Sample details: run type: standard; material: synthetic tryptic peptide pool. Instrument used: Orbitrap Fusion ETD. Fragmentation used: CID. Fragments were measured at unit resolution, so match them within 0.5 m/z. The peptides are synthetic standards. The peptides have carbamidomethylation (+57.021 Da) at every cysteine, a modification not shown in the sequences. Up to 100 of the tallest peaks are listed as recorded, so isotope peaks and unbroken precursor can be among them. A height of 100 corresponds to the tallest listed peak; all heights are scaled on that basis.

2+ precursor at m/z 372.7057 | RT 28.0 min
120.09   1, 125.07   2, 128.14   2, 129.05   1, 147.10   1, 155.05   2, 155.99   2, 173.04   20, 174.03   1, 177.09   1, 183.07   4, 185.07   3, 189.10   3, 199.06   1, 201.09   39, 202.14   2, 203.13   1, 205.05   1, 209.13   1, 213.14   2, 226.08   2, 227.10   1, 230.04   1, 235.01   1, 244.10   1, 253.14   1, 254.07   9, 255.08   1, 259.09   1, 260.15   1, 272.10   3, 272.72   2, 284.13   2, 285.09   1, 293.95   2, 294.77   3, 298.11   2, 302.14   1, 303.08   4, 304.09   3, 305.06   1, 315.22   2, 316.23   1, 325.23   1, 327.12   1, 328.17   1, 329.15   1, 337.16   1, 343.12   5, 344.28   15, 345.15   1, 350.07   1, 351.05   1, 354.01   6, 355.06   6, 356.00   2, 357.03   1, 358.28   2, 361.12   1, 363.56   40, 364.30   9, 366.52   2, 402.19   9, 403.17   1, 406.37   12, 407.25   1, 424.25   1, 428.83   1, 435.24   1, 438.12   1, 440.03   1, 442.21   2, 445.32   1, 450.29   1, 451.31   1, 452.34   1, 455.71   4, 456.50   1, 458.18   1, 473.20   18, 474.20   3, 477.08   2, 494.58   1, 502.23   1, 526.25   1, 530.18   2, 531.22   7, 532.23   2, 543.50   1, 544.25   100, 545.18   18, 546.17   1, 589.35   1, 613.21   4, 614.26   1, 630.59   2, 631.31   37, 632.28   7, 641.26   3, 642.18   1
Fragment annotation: 155.99 [y1]; 303.08 [y2]; 402.19 [y3]; 473.20 [y4]; 544.25 [y5]; 272.72 [y5^2]; 631.31 [y6]; 201.09 [b2]; 272.10 [b3]; 343.12 [b4]; 442.21 [b5]; 613.21 [y6-H2O]; 183.07 [b2-H2O]; 254.07 [b3-H2O]; 173.04 [a2]; 363.56 [parent-H2O^2]; 403.17 [y3 isotope]; 474.20 [y4 isotope]; 545.18 [y5 isotope]; 614.26 [y6-H2O isotope]; 632.28 [y6 isotope]
Peptide candidates:
- ISAAVFH - near certain, 98%
Elemental formula: C35H53N9O9
Calculated monoisotopic mass: 743.3966 Da
Error: +0.3 ppm
Intensity explained: 69%
Neutral mass: 743.397 Da
Residues whose order the peaks leave open: none